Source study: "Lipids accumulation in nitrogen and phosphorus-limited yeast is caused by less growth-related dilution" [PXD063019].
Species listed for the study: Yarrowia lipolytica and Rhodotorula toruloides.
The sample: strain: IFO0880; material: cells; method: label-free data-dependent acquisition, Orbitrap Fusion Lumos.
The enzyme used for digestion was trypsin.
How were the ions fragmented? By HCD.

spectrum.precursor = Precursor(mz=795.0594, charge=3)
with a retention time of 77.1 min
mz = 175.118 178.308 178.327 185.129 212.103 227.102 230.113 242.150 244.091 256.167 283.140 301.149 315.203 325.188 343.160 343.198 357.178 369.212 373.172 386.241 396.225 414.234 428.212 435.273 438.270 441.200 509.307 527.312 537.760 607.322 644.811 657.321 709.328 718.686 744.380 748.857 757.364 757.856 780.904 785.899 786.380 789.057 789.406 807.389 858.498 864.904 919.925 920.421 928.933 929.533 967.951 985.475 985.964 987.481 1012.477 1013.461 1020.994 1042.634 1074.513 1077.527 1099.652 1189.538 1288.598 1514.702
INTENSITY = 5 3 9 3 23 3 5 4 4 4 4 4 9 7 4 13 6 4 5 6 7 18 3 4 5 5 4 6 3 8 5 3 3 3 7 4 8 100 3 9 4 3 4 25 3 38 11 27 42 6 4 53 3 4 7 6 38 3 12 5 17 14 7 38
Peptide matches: {"ASALALQDVPEVN(deam)SGWHGDFIR": "near certain, 99%"}
Formula: C106H159N29O34 | Calculated mass: 2382.1604 Da | Explained intensity: 84%
Fragment assignments: [(175.118, "y1"), (435.273, "y3"), (607.322, "y5"), (744.380, "y6"), (987.481, "y8"), (1074.513, "y9"), (537.760, "y9(2+)"), (1189.538, "y10"), (1288.598, "y11"), (644.811, "y11(2+)"), (709.328, "y12(2+)"), (1514.702, "y13"), (757.856, "y13(2+)"), (807.389, "y14(2+)"), (864.904, "y15(2+)"), (928.933, "y16(2+)"), (985.475, "y17(2+)"), (1020.994, "y18(2+)"), (1077.527, "y19(2+)"), (230.113, "b3"), (343.198, "b4"), (414.234, "b5"), (748.857, "y13-H2O(2+)"), (919.925, "y16-H2O(2+)"), (920.421, "y16-NH3(2+)"), (1012.477, "y18-NH3(2+)"), (212.103, "b3-H2O"), (325.188, "b4-H2O"), (396.225, "b5-H2O"), (509.307, "b6-H2O"), (315.203, "a4"), (386.241, "a5"), (789.057, "precursor-H2O(3+)"), (185.129, "internal AL"), (227.102, "internal PE"), (242.150, "internal LQ"), (244.091, "internal QD"), (256.167, "internal ALA"), (343.160, "internal QDV"), (357.178, "internal LQD"), (428.212, "internal ALQD"), (441.200, "internal DVPE")]